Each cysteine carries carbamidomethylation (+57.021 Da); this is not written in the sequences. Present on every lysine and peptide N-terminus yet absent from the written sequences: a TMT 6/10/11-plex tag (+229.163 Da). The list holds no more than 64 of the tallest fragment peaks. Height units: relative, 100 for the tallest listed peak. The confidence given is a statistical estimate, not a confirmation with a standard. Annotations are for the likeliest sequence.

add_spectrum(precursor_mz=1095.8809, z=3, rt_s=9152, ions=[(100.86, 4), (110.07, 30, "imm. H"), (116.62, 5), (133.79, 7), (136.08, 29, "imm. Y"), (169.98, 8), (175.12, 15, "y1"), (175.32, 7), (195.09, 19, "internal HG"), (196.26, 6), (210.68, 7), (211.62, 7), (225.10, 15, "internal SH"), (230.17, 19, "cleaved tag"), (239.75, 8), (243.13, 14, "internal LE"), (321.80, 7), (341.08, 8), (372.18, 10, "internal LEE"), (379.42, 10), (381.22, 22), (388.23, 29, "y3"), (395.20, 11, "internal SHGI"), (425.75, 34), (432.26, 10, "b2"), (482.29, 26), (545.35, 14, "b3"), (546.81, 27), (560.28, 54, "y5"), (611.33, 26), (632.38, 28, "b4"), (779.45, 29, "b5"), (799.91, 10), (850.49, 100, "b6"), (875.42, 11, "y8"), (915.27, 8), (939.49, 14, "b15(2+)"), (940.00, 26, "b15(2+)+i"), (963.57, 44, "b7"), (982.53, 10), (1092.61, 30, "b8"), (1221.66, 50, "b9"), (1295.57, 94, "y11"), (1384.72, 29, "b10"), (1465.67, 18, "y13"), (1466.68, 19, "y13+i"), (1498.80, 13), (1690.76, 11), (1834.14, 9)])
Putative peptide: TTISFALEEYLVSHGIPCYSLDGDNVR
Confidence: 0.99
Also possible: nothing close
Monoisotopic mass: 3284.6226 Da | Precursor error: -0.5 ppm | Explained intensity: 73% | Cleavages seen: 16 of 26 | Source protein: 3'-phosphoadenosine 5'-phosphosulfate synthase 2 (PAPSS2, A0ABI7WD07) | Position in protein: 67-93 | Protein's organism: Felis catus | Order not shown by the fragments: T1-T2, L11-H14, P17-Y19, S20-D22, G23-D24, N25-V26

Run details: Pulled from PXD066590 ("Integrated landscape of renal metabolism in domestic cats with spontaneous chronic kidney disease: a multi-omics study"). In terms of species, the sample is from Felis catus. Sample details: material: kidney medulla. Cleaved with trypsin. Note that the instrument was Orbitrap Fusion Lumos.